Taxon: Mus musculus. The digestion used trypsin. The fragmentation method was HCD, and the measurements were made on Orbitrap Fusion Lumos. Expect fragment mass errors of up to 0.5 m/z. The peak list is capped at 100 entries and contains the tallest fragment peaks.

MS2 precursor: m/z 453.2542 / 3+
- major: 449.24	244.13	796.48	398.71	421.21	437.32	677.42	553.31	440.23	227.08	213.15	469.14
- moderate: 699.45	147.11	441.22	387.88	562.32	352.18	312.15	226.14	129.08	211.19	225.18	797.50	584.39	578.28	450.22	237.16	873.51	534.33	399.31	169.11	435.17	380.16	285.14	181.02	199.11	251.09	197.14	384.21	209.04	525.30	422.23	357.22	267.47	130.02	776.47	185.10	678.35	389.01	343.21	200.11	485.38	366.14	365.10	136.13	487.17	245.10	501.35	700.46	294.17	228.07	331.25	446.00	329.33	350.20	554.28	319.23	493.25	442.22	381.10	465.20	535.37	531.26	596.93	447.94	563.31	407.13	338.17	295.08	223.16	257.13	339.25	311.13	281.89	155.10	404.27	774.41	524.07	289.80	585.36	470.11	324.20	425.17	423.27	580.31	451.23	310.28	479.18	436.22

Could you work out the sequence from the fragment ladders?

The precursor's neutral mass is 1356.741 Da, given m/z 453.2542 and charge 3+.

The y series goes from the C-terminus, and its starting value is water plus a proton (19.018):
y1 147.11: +128.09 = K/Q
y2 244.13: +97.02 = P
y3 357.22: +113.09 = L/I
y4 485.38: +128.16 = K/Q
y5 584.39: +99.01 = V
y6 699.45: +115.06 = D
y7 796.48: +97.03 = P
Subtract the last y ion from the whole peptide (MH+): 561.27 = an unresolved gap

b ladder as read from the N-terminus, with a proton (1.007) as the base:
b2 213.15: +212.14 = a gap (could be D + P, or L/I + V, in either order)
b3 312.15: +99.00 = V
b4 449.24: +137.09 = H
b5 562.32: +113.08 = L/I
b7 774.41: +212.09 = a gap (could be D + P, or L/I + V, in either order)
b8 873.51: +99.10 = V

These singly charged ions give only part of the sequence: {212.14}VHLPDV(K/Q)LP(K/Q). L stands for leucine or isoleucine, which have the same mass.

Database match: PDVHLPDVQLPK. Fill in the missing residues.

Gap 212.14 -> PD (212.080)
Peptide mass: 1356.740 Da (calculated).

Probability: 0.99
Matched peaks: 129.08 -> y1-H2O | 147.11 -> y1 | 185.10 -> a2 | 213.15 -> b2 | 225.18 -> b4++ | 226.14 -> y2-H2O | 244.13 -> y2 | 281.89 -> b5++ | 294.17 -> b3-H2O | 312.15 -> b3 | 350.20 -> y6++ | 357.22 -> y3 | 387.88 -> b7++ | 398.71 -> y7++ | 421.21 -> y11+++ or a4 | 437.32 -> b8++ | 449.24 -> b4 | 450.22 -> b4 isotope | 485.38 -> y4 | 501.35 -> b9++ | 524.07 -> y9++ | 562.32 -> b5 | 563.31 -> b5 isotope | 584.39 -> y5 | 585.36 -> y5 isotope | 699.45 -> y6 | 700.46 -> y6 isotope | 774.41 -> b7 | 796.48 -> y7 | 797.50 -> y7 isotope | 873.51 -> b8